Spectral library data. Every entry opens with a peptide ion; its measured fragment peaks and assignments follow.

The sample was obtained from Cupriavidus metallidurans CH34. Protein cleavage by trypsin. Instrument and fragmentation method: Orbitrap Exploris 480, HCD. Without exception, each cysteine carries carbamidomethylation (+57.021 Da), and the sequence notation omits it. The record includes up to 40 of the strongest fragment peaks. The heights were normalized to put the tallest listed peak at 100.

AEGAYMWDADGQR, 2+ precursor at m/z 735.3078
152.057 | 22
173.092 | 38 <a(2)>
175.119 | 44 <y(1)>
195.077 | 19
199.108 | 27
201.087 | 43 <b(2)>
207.113 | 18
213.087 | 40
221.092 | 36
223.107 | 25
227.103 | 23
251.102 | 24
258.109 | 93 <b(3)>
266.148 | 21
276.128 | 17
292.131 | 19 <int(GAY)>
294.182 | 16
312.155 | 22
329.149 | 19 <b(4)>
360.198 | 69 <y(3)>
546.268 | 55 <y(5)>
574.270 | 28
592.324 | 22
661.291 | 53 <y(6)>
776.637 | 16
788.378 | 16
792.396 | 51
793.363 | 20
847.368 | 100 <y(7)>
919.671 | 19
921.438 | 43
922.456 | 23
978.403 | 74 <y(8)>
1050.489 | 27
1141.469 | 50 <y(9)>
1147.529 | 43
1269.526 | 30 <y(11)>
Certainty: high, 99%

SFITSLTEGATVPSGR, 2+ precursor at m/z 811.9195
157.134 | 12
169.097 | 22
171.113 | 12
175.118 | 32 <y(1)>
183.114 | 12 <int(SL-H2O)>
183.149 | 17
185.129 | 13
200.139 | 12
201.124 | 18 <int(SL)>
207.112 | 50 <a(2)>
215.139 | 17 <int(IT)>
228.135 | 22
235.107 | 55 <b(2)>
284.161 | 18 <int(VPS)>
299.170 | 16
303.177 | 38
399.202 | 22 <y(4)-NH3>
416.224 | 100 <y(4)>
500.251 | 10
518.265 | 14 <b(5)-H2O>
615.344 | 15
616.350 | 23 <y(6)>
628.369 | 15
687.375 | 14 <y(7)>
704.334 | 16
713.393 | 19
744.398 | 65 <y(8)>
785.447 | 26
851.400 | 17
873.443 | 51 <y(9)>
948.516 | 30
974.492 | 94 <y(10)>
1019.505 | 50
1087.572 | 28 <y(11)>
1095.621 | 50
1096.608 | 32
1174.613 | 50 <y(12)>
1210.646 | 20
1231.659 | 20
1275.644 | 49 <y(13)>
Certainty: high, 99%

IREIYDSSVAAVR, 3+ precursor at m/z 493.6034
155.081 | 23
157.133 | 29
159.113 | 23
175.119 | 31 <y(1)>
226.083 | 14
226.119 | 31
227.066 | 22
233.092 | 17
242.150 | 17 <int(VAA)>
244.093 | 65
250.118 | 52
258.143 | 22 <int(SVA)>
275.125 | 28
311.170 | 14
313.188 | 14
322.187 | 28
341.105 | 16
345.226 | 21 <y(3)>
347.192 | 21
358.135 | 35
397.711 | 18
410.239 | 19
416.261 | 80 <y(4)>
446.261 | 15
459.247 | 15
466.240 | 32
485.265 | 15
512.321 | 19 <b(4)>
515.330 | 28 <y(5)>
521.198 | 23
558.302 | 30
602.360 | 17 <y(6)>
657.356 | 100
678.873 | 20
776.407 | 20
790.409 | 30 <b(6)>
794.413 | 35
931.475 | 23
946.463 | 20 <b(8)-H2O>
964.468 | 15 <b(8)>
Certainty: high, 99%

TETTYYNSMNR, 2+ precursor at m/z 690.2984
147.113 | 26
152.057 | 37
157.097 | 17
175.120 | 26 <y(1)>
176.195 | 13
185.091 | 31
203.103 | 80 <a(2)>
209.092 | 15
213.086 | 23 <b(2)-H2O>
226.118 | 45
231.097 | 100 <b(2)>
244.129 | 36
258.108 | 15
330.058 | 26
332.143 | 13 <b(3)>
397.173 | 17
507.228 | 15 <y(4)>
558.941 | 17
619.315 | 44
621.279 | 43 <y(5)>
622.269 | 16
723.164 | 14
784.335 | 84 <y(6)>
947.397 | 55 <y(7)>
1048.454 | 58 <y(8)>
1072.565 | 21
1149.493 | 55 <y(9)>
Certainty: high, 99%